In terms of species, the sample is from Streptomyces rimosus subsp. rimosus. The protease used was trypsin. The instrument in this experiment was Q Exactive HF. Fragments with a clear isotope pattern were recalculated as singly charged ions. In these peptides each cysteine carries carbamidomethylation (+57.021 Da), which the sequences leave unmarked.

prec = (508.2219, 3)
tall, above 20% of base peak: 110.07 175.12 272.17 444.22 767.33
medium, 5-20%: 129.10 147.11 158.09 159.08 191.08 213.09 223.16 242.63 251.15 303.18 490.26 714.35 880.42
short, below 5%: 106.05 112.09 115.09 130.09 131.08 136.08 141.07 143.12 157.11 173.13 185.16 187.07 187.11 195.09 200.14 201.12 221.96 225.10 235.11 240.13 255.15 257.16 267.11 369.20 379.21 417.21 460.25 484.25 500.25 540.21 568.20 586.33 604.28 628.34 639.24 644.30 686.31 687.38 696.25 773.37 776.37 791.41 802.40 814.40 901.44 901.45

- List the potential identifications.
  ADDEHAGGQGTPDPR - 0.99

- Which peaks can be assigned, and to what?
  110.07 = immonium H | 112.09 = immonium R-NH3 | 157.11 = y1-H2O | 158.09 = y1-NH3 | 159.08 = a2 | 175.12 = y1 | 187.07 = b2 | 213.09 = internal PD | 242.63 = y4^2+ | 255.15 = y2-NH3 | 267.11 = internal EH | 272.17 = y2 | 484.25 = y4 | 540.21 = a5 | 568.20 = b5 | 639.24 = b6 | 696.25 = b7

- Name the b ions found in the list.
  b2, b5, b6 and b7.

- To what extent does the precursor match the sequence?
  The m/z should be 508.2221 in theory, so the error is -0.4 ppm.

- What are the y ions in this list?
  y1, y2 and y4.

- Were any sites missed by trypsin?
  None were missed.